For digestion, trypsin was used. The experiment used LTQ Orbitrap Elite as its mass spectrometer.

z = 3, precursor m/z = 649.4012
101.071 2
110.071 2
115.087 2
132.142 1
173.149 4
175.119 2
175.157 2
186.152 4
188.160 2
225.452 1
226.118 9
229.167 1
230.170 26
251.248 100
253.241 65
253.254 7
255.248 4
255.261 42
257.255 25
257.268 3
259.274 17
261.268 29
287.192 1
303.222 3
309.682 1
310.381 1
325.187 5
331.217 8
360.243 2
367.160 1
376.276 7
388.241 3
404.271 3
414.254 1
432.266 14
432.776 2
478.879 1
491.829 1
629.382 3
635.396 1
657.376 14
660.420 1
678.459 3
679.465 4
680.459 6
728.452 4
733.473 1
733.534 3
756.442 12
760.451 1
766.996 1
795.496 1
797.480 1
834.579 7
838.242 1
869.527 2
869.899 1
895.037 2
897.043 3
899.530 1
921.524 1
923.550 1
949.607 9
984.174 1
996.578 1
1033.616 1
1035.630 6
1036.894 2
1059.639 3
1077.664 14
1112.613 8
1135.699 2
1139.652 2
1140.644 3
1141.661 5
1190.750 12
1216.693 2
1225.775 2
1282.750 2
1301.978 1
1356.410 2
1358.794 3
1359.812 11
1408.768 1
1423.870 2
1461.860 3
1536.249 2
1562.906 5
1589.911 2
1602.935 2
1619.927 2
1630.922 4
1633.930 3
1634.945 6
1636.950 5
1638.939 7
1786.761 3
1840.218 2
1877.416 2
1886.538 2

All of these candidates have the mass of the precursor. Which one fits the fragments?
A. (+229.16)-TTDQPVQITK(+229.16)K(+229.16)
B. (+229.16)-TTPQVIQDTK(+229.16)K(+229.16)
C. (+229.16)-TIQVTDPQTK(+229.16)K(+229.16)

Choice B ((+229.16)-TTPQVIQDTK(+229.16)K(+229.16)). For the b and y ions, the match counts are 6 for A, 12 for B and 5 for C.

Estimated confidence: confident
Identified fragments: 101.071: immonium Q; 230.170: cleaved tag; 303.222: a(1); 331.217: b(1); 376.276: y(1); 404.271: a(2); 414.254: b(2)-H2O; 432.266: b(2); 629.382: a(4); 657.376: b(4); 728.452: a(5); 733.534: y(2); 756.442: b(5); 834.579: y(3); 869.527: b(6); 949.607: y(4); 1077.664: y(5); 1112.613: b(8); 1190.750: y(6)